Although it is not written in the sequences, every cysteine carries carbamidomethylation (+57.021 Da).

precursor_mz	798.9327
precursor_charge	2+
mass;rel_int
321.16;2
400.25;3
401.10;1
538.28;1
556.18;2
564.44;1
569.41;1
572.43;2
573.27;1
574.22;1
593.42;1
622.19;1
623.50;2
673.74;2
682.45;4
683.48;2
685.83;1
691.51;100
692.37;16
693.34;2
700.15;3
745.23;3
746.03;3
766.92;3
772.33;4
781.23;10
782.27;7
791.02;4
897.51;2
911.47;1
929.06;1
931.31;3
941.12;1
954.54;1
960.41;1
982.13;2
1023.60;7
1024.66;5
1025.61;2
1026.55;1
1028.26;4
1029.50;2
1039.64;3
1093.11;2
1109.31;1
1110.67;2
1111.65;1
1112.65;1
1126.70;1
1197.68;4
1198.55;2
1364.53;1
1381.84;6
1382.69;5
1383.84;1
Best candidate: SQPSSSPLLQTAPGVK - 0.99
Elemental formula: C69H117N19O24
Calculated mass: 1595.8519 Da
Intensity explained: 51%
Species: Homo sapiens
Residues the ladder does not order: S1-Q2, P3-S5, P7-L9, Q10-K16
Assignments: y14++ 691.51 | b9 897.51 | y10 1023.60 | y10 iso1 1024.66 | y11 1110.67 | y11 iso1 1111.65 | y14 1381.84 | y14 iso1 1382.69

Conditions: Source organism: Homo sapiens. The sample: strain: MCF-7; material: cells; extract: immunoprecipitate, in-gel trypsin digest. The protein sample was treated with trypsin for digestion. Fragment tolerance: 0.5 m/z.